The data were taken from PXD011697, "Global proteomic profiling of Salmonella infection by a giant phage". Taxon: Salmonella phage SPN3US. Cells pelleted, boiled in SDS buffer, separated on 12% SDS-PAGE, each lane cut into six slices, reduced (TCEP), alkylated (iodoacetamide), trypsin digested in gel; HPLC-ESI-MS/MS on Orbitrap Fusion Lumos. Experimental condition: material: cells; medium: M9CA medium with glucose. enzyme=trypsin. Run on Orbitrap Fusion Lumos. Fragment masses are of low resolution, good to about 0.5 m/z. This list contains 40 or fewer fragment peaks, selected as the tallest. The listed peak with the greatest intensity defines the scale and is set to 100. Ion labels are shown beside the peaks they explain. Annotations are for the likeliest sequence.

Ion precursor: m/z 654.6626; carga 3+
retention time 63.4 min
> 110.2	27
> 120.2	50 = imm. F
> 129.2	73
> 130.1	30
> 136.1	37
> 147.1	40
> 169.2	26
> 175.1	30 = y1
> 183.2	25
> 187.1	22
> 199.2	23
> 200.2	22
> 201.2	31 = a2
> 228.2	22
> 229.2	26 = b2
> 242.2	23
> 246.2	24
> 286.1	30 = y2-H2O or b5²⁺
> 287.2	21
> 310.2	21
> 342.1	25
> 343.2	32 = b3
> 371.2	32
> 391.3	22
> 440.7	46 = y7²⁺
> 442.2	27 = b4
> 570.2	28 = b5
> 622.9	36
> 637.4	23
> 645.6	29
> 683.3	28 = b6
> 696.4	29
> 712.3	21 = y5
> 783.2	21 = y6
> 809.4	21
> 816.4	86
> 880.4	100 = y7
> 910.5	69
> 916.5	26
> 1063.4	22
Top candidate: VENVQILSAQPANM[Oxidation]FER (99%)
PTMs: oxidation on M14
Elemental formula: C84H136N24O28S
Precursor mass error: -0.9 ppm
Matched intensity: 35%
Cleavages seen: 9 of 16
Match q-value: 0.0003
Observed mass: 1960.966 Da
Order not fixed by the main ion series: V1-E2, L7-Q10, N13-E16